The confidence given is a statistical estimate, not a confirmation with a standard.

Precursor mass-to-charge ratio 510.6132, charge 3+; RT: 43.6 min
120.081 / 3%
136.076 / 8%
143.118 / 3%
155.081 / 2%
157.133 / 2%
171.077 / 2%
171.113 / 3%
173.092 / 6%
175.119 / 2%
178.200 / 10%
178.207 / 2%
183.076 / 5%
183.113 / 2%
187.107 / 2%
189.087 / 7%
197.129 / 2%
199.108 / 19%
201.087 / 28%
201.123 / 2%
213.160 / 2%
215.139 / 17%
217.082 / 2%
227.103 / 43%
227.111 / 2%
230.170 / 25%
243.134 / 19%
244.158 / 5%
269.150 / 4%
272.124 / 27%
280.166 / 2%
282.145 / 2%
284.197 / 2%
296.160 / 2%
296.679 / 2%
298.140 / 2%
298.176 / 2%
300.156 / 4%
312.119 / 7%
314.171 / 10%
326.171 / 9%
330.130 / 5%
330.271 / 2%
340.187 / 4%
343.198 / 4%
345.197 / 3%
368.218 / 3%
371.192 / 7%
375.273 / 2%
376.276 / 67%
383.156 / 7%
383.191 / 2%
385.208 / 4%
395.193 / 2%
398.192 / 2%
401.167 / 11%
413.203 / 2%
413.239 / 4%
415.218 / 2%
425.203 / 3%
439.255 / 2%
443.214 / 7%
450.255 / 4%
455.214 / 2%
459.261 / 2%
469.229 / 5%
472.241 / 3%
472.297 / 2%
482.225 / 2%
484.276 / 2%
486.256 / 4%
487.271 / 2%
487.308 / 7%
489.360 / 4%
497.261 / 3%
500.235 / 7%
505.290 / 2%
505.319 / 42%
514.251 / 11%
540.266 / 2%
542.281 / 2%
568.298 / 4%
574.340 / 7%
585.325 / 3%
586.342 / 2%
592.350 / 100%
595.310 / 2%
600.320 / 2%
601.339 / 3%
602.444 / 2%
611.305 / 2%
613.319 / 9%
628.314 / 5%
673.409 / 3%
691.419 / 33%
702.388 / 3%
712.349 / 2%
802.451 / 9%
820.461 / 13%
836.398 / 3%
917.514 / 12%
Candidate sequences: {"LEAEAVPEVSEK[TMT6plex]": "99%"}
Molecular formula: C64[13C]4H113N14[15N]O24
Bonds covered: 10 of 11
From protein: Glutaredoxin-3 (Glrx3, Q9CQM9)
Taxon: Mus musculus
What each peak is: 376.276 -> y1, 505.319 -> y2, 592.350 -> y3, 296.679 -> y3 2+, 691.419 -> y4, 820.461 -> y5, 917.514 -> y6, 459.261 -> y6 2+, 243.134 -> b2, 314.171 -> b3, 443.214 -> b4, 514.251 -> b5, 613.319 -> b6, 487.308 -> y2-H2O, 244.158 -> y2-H2O 2+, 574.340 -> y3-H2O, 673.409 -> y4-H2O, 802.451 -> y5-H2O, 450.255 -> y6-H2O 2+, 600.320 -> y9-NH3 2+, 296.160 -> b3-H2O, 425.203 -> b4-H2O, 595.310 -> b6-H2O, 215.139 -> a2, 415.218 -> a4, 486.256 -> a5, 585.325 -> a6, 143.118 -> internal AV-CO, 171.113 -> internal AV, 173.092 -> internal EA-CO, 183.076 -> internal EA-H2O, 187.107 -> internal VS, 189.087 -> internal SE-CO, 197.129 -> internal VP, 199.108 -> internal PE-CO, 201.087 -> internal EA, 217.082 -> internal SE, 227.103 -> internal PE, 272.124 -> internal AEA, 282.145 -> internal EAV-H2O, 300.156 -> internal EAV, 312.119 -> internal EAE-H2O, 326.171 -> internal VPE, 330.130 -> internal EAE, 371.192 -> internal AEAV, 401.167 -> internal EAEA, 413.203 -> internal PEVS, 230.170 -> intact tag

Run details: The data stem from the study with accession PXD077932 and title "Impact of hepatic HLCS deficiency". Sample: Mus musculus. Conditions of this sample: run type: fraction series; material: liver; genotype: Hlcs floxed; time: 24 h fasted; tmt mix: eGFP-injected control and iCre-injected Hlcs liver knockout; fraction: 13. Proteolysis: trypsin. Spectra were acquired by HCD fragmentation; the instrument was Orbitrap Fusion Lumos.